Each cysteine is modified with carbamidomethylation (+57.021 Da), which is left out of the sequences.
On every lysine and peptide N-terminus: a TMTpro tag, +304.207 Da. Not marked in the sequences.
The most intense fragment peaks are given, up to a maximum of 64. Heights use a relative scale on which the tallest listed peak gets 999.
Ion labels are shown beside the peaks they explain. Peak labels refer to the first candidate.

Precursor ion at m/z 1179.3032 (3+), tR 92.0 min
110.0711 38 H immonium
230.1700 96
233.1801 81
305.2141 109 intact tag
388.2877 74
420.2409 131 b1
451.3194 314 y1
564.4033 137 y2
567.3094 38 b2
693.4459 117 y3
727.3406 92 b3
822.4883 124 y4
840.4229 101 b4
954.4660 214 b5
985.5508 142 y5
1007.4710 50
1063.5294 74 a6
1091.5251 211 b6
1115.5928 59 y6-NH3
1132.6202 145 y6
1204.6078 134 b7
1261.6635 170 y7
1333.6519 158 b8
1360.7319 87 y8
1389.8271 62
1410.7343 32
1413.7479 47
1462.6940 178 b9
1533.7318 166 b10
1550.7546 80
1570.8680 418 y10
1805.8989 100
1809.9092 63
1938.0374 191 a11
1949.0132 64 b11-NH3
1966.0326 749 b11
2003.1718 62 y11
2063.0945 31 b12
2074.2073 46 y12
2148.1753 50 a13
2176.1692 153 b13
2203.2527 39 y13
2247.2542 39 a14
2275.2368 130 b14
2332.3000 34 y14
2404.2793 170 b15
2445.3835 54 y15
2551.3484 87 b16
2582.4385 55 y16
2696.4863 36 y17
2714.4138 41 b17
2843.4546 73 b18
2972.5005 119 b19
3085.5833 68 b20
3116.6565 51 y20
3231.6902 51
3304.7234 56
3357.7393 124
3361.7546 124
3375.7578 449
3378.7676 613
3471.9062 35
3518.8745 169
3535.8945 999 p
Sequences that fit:
- DFCLNHLEEAKPLVEFYEEIK, 99%
Monoisotopic mass: 3534.8890 Da | Bond coverage: 20 of 20 | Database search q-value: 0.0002 | Protein match: G protein-coupled receptor kinase (Grk2, F1LMA4) | Residues: 70-90

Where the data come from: Sampled organism(s): Rattus norvegicus. Sample details: material: hippocampus; time: aged (70 weeks old at start); tmt mix: ethanol gavage and water gavage rats; fraction: 24. Protease for the digest: trypsin. The measurements were made on Q Exactive HF.